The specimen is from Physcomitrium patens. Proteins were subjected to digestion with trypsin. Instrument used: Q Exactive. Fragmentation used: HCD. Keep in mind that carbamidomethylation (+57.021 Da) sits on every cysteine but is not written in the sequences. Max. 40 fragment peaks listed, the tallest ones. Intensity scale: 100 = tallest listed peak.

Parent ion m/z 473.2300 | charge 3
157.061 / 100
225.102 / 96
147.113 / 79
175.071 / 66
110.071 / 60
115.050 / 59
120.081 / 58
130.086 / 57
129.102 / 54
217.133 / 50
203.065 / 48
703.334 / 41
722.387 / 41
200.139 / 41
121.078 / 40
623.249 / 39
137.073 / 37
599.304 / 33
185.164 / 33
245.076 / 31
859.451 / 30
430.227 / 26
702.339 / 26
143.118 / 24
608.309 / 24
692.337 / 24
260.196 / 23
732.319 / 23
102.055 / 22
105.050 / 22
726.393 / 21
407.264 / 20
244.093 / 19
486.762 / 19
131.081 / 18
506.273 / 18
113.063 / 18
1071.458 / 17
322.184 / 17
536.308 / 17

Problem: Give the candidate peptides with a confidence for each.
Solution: SDENIHWEFIK (99%)

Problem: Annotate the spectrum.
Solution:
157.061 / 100 unknown
225.102 / 96 unknown
147.113 / 79 y1
175.071 / 66 a2
110.071 / 60 H immonium
115.050 / 59 unknown
120.081 / 58 F immonium
130.086 / 57 y1-17
129.102 / 54 y1-18
217.133 / 50 unknown
203.065 / 48 b2
703.334 / 41 unknown
722.387 / 41 y5
200.139 / 41 unknown
121.078 / 40 unknown
623.249 / 39 unknown
137.073 / 37 unknown
599.304 / 33 y9-18^2
185.164 / 33 unknown
245.076 / 31 int. DE
859.451 / 30 y6
430.227 / 26 y6^2
702.339 / 26 unknown
143.118 / 24 unknown
608.309 / 24 y9^2
692.337 / 24 unknown
260.196 / 23 y2
732.319 / 23 unknown
102.055 / 22 E immonium
105.050 / 22 unknown
726.393 / 21 unknown
407.264 / 20 y3
244.093 / 19 int. EN
486.762 / 19 unknown
131.081 / 18 unknown
506.273 / 18 unknown
113.063 / 18 unknown
1071.458 / 17 unknown
322.184 / 17 unknown
536.308 / 17 y4

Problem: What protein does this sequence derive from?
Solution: 4-alpha-glucanotransferase (LOC112273235, A0A2K1IVN2), residues 536 to 546.

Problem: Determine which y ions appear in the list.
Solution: y1, y2, y3, y4, y5, y6 and y9.

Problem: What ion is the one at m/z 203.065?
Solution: That's b2 at m/z 203.065, in other words the first 2 residues (SD), charge 1+.